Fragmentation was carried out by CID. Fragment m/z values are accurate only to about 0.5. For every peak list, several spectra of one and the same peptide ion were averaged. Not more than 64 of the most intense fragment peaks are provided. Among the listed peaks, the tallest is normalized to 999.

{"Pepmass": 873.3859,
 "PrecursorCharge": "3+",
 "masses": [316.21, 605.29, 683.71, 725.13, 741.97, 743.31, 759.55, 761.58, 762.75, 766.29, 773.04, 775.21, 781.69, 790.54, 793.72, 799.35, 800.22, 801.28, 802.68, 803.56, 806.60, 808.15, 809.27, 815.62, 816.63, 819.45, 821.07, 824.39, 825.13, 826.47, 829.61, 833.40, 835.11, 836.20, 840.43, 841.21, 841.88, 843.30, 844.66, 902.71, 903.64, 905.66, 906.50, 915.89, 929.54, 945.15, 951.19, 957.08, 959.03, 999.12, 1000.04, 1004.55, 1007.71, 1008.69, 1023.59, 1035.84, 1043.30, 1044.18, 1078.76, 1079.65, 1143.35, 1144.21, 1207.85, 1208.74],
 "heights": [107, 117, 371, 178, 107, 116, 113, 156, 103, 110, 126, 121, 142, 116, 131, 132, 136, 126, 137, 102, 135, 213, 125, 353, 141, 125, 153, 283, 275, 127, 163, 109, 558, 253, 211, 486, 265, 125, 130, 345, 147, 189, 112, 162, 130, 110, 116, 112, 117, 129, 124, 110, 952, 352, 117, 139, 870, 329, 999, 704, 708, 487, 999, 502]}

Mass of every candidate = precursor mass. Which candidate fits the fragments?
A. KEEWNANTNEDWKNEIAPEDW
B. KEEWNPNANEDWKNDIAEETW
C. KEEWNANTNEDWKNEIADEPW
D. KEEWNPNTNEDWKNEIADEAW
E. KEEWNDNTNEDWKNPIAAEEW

E (KEEWNDNTNEDWKNPIAAEEW).

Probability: 99%
Matched peaks: 316.21 (y2-H2O), 605.29 (y5), 781.69 (b12^2+), 815.62 (y7), 816.63 (y7 M+1), 902.71 (b14^2+), 929.54 (y8), 951.19 (b15^2+), 1007.71 (b16^2+), 1023.59 (y17^2+), 1043.30 (b17^2+), 1078.76 (b18^2+), 1143.35 (b19^2+), 1207.85 (b20^2+)